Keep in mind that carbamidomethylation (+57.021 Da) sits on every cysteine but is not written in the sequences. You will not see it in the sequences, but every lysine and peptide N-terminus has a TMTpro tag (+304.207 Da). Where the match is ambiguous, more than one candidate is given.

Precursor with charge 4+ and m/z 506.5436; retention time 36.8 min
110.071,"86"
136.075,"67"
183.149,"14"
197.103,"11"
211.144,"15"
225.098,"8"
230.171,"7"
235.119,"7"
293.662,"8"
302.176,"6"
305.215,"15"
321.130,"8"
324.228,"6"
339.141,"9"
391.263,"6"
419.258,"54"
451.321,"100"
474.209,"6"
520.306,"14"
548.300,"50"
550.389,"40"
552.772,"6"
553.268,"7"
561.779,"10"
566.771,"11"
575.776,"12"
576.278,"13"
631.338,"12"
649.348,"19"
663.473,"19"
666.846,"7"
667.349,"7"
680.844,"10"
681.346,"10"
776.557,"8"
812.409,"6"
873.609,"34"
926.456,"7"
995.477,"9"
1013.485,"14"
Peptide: NETYNSHPLLVK, 99%
Theoretical neutral mass: 2022.1395 Da
Precursor mass error: +2.8 ppm
Bonds covered: 11 of 11
Protein's organism: Homo sapiens
Observed mass: 2022.145 Da
Order not fixed by the main ion series: none
Peaks accounted for:
y1	451.321
y2	550.389
y3	663.473
y4	776.557
y5	873.609
b1	419.258
b2	548.300
b3	649.348
b4	812.409
b5	926.456
b6	1013.485
b7(2+)	575.776
b9(2+)	680.844
b3-H2O	631.338
b6-H2O	995.477
b7-H2O(2+)	566.771
a1	391.263
a2	520.306
internal PL-CO	183.149
internal SH-CO	197.103
internal PL	211.144
internal SH	225.098
internal HP	235.119
internal NSH-H2O	321.130
internal PLL	324.228
internal NSH	339.141
imm H	110.071
imm Y	136.075
intact tag	305.215
b7(2+) 13C	576.278
b9(2+) 13C	681.346

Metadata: The specimen is from Homo sapiens. The sample: material: cells. The digestion used trypsin. Fragmented by HCD.